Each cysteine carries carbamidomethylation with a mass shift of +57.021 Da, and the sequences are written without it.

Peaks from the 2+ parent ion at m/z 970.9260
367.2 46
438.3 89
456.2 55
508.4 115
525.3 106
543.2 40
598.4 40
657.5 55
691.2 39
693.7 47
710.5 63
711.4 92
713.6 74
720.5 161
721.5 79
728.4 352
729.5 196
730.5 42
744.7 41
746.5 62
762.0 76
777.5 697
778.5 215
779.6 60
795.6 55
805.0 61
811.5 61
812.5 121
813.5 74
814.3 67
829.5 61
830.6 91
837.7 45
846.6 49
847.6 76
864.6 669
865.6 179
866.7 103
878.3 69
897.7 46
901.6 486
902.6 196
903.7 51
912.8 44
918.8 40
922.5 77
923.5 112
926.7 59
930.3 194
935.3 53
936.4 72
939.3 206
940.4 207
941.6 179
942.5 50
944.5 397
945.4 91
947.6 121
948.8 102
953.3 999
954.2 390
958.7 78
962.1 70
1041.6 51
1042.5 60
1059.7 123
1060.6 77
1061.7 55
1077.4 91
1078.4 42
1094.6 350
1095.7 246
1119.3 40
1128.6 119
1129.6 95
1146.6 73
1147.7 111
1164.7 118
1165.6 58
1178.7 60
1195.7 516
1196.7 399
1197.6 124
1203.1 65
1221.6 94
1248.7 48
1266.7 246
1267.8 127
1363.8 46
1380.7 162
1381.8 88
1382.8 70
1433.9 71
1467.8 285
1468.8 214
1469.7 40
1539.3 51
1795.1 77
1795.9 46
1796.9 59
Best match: EGESASNATETSGPDM(+15.99)TIK (prob. 0.99)
Formula: C76H125N21O36S | Matched intensity: 46% | Bond coverage: 9 of 18 | Protein match: PALM2-AKAP2 fusion protein (PALM2AKAP2, Q9Y2D5) | Position in protein: 176-194 | Protein's organism: Homo sapiens | Stretches of unproven order: E1-A5, E10-T11, P14-D15, M16-K19
Fragment ions: 777.5 [y7], 864.6 [y8], 1195.7 [y11], 1196.7 [y11 isotope], 728.4 [b8-H2O], 1094.6 [y10], 1467.8 [y14], 1095.7 [y10 isotope], 1266.7 [y12], 778.5 [y7 isotope], 1468.8 [y14 isotope], 729.5 [b8-H2O isotope], 865.6 [y8 isotope], 1380.7 [y13], 720.5 [y6], 1267.8 [y12 isotope], 947.6 [y9-H2O], 1164.7 [b12], 508.4 [y4], 1221.6 [b13], 1381.8 [y13 isotope], 721.5 [y6 isotope], 1146.6 [b12-H2O], 962.1 [p-H2O 2+], 746.5 [b8], 829.5 [b9-H2O], 1178.7 [y11-NH3], 1165.6 [b12 isotope], 657.5 [b7-H2O], 846.6 [y8-H2O], 1248.7 [y12-H2O], 598.4 [y11 2+]

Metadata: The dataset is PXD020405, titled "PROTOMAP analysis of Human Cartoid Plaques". The sample material stems from Homo sapiens. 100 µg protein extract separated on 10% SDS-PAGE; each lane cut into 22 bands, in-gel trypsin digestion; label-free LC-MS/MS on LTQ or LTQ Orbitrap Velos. Sample conditions: material: carotid atherosclerotic plaque tissue; clinical group: carotid atherosclerosis; method: SDS-PAGE in-gel tryptic digest, label-free LC-MS/MS; fraction: gel band 2. The protein sample was treated with trypsin for digestion. Which fragmentation method? CID. Fragment tolerance: 0.5 m/z.